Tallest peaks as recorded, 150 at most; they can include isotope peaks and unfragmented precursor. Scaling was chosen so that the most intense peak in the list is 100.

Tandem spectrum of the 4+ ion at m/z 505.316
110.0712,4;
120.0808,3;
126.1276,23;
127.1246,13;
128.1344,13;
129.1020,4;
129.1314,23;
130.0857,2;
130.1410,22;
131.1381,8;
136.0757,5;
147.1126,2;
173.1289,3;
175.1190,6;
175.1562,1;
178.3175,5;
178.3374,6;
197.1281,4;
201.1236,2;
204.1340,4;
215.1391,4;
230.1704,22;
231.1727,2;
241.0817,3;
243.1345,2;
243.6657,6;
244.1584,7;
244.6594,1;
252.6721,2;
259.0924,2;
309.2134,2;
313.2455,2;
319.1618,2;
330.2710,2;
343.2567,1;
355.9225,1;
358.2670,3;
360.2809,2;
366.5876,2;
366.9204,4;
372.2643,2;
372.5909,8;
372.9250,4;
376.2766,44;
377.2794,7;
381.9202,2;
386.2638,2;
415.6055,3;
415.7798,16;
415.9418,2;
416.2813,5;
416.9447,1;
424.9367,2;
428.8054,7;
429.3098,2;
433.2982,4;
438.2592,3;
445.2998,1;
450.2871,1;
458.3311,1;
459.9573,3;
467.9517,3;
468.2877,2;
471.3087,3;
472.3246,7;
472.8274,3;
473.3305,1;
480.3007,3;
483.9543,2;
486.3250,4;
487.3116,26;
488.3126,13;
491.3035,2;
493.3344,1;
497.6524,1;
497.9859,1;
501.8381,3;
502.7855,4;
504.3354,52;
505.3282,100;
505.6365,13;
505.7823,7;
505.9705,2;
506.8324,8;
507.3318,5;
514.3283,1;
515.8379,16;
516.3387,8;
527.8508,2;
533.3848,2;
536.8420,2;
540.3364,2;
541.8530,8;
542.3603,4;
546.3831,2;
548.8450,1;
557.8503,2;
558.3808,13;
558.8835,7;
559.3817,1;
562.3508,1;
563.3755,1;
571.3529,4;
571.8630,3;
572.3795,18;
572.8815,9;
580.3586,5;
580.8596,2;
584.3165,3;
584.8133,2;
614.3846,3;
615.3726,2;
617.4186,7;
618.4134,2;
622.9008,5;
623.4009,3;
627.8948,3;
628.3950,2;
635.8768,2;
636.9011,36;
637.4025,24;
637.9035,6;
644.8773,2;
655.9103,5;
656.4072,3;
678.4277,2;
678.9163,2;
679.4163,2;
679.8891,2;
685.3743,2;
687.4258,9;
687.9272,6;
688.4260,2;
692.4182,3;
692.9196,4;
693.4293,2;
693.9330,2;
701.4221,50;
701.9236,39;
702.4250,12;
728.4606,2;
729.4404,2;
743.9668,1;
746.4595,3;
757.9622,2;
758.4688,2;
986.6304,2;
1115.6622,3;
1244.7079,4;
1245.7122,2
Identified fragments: y1 +K[TMT6plex] (376.2766), y2^2+ +Q (252.6721), y3 +I (617.4186), y3^2+ (309.2134), y4 +E (746.4595), y5^2+ +E (438.2592), b1 +[TMT6plex]-K (358.2670), b3^2+ +K[TMT6plex]D (415.7798), b4^2+ +L (472.3246), b5^2+ +S (515.8379), b6^2+ +L (572.3795), b6^3+ (381.9202), b7^2+ +E (636.9011), b7^3+ (424.9367), b8^2+ +E (701.4221), b8^3+ (467.9517), b9^2+ +I (757.9622), y2-18 (486.3250), y2-17 (487.3116), y2-17^2+ (244.1584), y4-17 (729.4404), b6-18^2+ (563.3755), b7-18^2+ (627.8948), b8-18^2+ (692.4182), a1 (330.2710), internal LS-28 (173.1289), internal LS (201.1236), internal LE-28 (215.1391), internal EE-18 (241.0817), internal LE (243.1345), internal EE (259.0924), intact tag (230.1704), reporter (126.1276), reporter (127.1246), reporter (128.1344), reporter (129.1314), reporter (130.1410), reporter (131.1381), intact tag iso1 (231.1727), y2-17^2+ iso1 (244.6594), y1 iso1 (377.2794), b3^2+ iso1 (416.2813), b8^3+ iso1 (468.2877), b4^2+ iso1 (472.8274), b4^2+ iso2 (473.3305), y2-17 iso1 (488.3126), b5^2+ iso1 (516.3387), b6^2+ iso1 (572.8815), b7-18^2+ iso1 (628.3950), b7^2+ iso1 (637.4025), b7^2+ iso2 (637.9035), b8-18^2+ iso1 (692.9196), b8^2+ iso1 (701.9236), b8^2+ iso2 (702.4250), b9^2+ iso1 (758.4688)
Proposed peptide: [TMT6plex]-KK[TMT6plex]DLSLEEIQK[TMT6plex]
Est. probability: 95%
Close rivals: none in contention
Share of listed intensity explained: 55%
Cleavages seen: 9 of 10

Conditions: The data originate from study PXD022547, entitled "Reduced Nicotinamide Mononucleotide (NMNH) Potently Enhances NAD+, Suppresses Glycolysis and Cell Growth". The sample originates from Homo sapiens. Recorded for this sample: material: cultured cells. Digestion enzyme: trypsin. The instrument in this experiment was Orbitrap Fusion Lumos; ions were fragmented by HCD.